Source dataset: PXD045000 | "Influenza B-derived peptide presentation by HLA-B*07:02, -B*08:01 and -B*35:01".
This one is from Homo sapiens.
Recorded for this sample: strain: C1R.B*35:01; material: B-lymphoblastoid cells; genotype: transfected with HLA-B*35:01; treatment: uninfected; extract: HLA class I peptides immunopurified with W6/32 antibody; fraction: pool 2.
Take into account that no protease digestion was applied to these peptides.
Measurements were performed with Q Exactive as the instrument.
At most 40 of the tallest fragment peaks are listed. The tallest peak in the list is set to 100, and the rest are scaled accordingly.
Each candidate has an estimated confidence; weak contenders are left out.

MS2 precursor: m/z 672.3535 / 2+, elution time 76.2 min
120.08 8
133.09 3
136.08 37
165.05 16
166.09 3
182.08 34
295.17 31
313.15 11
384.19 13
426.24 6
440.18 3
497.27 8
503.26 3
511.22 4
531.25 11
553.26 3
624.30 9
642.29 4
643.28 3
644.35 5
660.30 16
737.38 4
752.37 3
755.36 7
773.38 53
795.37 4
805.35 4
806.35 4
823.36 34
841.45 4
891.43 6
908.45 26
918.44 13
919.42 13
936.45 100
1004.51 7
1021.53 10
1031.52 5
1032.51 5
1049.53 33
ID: LPSQAFEYILY (prob. 98%)
PTMs: none
Elemental formula: C66H94N12O18
Calculated mass: 1342.6809 Da
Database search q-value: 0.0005
Source protein: Pro-cathepsin H (CTSH, P09668)
Position in protein: 185-195
Taxon: Homo sapiens
Order taken from the database: L1-Q4
Assigned peaks: F immonium = 120.08; Y immonium = 136.08; y1 = 182.08; y2 = 295.17; PSQ internal = 313.15; PSQA internal = 384.19; b4 = 426.24; FEY internal = 440.18; b5 = 497.27; AFEY internal = 511.22; PSQAF internal = 531.25; FEYI internal = 553.26; b6 = 644.35; PSQAFE internal = 660.30; b7 = 773.38; a8 = 908.45; b8-H2O = 918.44; b8-NH3 = 919.42; b8 = 936.45; a9 = 1021.53; b9-H2O = 1031.52; b9-NH3 = 1032.51; b9 = 1049.53